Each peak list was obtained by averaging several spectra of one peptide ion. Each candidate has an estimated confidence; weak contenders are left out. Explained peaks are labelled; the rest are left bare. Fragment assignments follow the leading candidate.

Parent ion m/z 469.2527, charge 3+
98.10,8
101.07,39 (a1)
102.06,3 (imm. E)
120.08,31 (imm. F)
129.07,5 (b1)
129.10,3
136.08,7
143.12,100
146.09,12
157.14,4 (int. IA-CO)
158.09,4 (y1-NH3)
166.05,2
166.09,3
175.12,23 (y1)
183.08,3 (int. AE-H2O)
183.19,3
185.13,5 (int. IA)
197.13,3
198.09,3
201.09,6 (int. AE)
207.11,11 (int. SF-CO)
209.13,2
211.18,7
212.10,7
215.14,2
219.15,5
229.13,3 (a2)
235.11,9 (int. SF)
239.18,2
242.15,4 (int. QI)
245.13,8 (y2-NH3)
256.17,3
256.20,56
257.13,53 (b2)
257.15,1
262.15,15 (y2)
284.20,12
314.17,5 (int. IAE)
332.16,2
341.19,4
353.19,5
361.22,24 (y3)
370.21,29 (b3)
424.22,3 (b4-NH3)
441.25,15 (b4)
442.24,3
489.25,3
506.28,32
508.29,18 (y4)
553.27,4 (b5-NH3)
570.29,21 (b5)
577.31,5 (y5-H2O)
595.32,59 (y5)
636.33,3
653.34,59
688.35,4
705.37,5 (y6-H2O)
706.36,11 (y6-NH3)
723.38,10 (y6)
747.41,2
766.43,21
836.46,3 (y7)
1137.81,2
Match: (cam)-AQIAELQSFVSR (firm)
Modified residues: carbamidomethylation on the N-terminus; Monoisotopic mass: 1404.7361 Da; Share of listed intensity explained: 53%; Bond coverage: 11 of 11; Source protein: Probable ATP-binding protein YbiT (ybiT, P0A9U3); Organism: Escherichia coli

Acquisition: Sample species: Escherichia coli. The spectra were recorded with HCD fragmentation.